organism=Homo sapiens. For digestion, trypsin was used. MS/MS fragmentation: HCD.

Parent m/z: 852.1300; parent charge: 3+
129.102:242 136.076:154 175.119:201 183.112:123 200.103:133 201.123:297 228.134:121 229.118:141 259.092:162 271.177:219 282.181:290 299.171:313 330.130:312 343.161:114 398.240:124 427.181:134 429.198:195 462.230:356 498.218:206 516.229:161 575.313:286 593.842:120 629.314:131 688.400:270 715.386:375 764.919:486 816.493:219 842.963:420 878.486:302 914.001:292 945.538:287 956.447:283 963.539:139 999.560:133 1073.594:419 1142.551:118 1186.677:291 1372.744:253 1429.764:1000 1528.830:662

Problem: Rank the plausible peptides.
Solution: {"LSVEEAVAAGVVGGEIQEKLLSAER": "99%"}

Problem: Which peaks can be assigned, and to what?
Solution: 175.119 y1, 183.112 b2-H2O, 200.103 internal AAG, 201.123 b2, 228.134 internal AGV, 229.118 internal VE, 259.092 internal EE, 282.181 b3-H2O, 299.171 internal VAAG, 330.130 internal EEA, 343.161 internal VGGE, 429.198 internal VEEA, 462.230 y4, 575.313 y5, 593.842 y10^2, 629.314 b6, 688.400 y6, 715.386 y13^2, 764.919 y14^2, 816.493 y7, 842.963 y16^2, 878.486 y17^2, 914.001 y18^2, 945.538 y8, 963.539 y19^2, 1073.594 y9, 1186.677 y10, 1372.744 y12, 1429.764 y13, 1528.830 y14

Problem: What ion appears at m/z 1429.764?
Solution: The annotation at m/z 1429.764 is y13, which stands for the last 13 residues (GGEIQEKLLSAER), charge 1+.

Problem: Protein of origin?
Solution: Epiplakin (EPPK1, P58107), residues 2281 to 2305.

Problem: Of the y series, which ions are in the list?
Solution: y1, y4, y5, y6, y7, y8, y9, y10, y12, y13, y14, y16, y17, y18 and y19.